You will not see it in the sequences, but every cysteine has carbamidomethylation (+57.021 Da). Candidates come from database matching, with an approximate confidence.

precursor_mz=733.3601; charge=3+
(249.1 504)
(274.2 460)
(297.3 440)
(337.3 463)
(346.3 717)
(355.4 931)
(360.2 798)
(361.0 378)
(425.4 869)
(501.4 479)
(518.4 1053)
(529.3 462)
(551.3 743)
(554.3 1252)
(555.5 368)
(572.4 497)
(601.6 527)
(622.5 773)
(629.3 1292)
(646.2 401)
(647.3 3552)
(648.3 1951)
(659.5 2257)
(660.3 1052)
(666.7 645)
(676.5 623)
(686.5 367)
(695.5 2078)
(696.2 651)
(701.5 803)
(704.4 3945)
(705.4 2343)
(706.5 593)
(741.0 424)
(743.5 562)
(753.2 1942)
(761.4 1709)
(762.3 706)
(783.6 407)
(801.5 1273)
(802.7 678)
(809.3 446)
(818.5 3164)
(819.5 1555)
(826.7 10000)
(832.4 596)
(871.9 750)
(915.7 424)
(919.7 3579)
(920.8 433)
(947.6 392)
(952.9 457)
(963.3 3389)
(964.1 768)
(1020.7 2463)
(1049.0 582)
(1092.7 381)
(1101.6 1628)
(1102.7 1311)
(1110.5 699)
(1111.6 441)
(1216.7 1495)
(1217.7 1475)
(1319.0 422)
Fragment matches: y5 551.3, y7^2 360.2, y8 832.4, y13^2 695.5, y14^2 753.2, y15^2 826.7, y16^2 919.7, y17^2 963.3, y18^2 1020.7, y19^2 1049.0, b7 809.3, b10^2 554.3, y7-18 701.5
Suggested sequence: TGDSWFN(deam)GLQMKLPAGAKFE [very strong]
Modified residues: deamidation on N7
Precursor mass error: +3.2 ppm
Explained intensity: 36%
Bonds covered: 11 of 19
Observed mass: 2197.058 Da
Residues whose order the peaks leave open: G8-Q10, M11-K12, P14-A15, G16-E20

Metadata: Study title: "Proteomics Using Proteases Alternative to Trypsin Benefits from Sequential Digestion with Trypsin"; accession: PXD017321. Sample source (organism): Schizosaccharomyces pombe OY26. Experimental condition: strain: oy26; material: whole cell lysate; extract: in-gel digest with GluC. Cleavage enzyme: Glu-C. Acquisition: CID on LTQ Orbitrap Elite. MS2 resolution: low (0.5 m/z tolerance).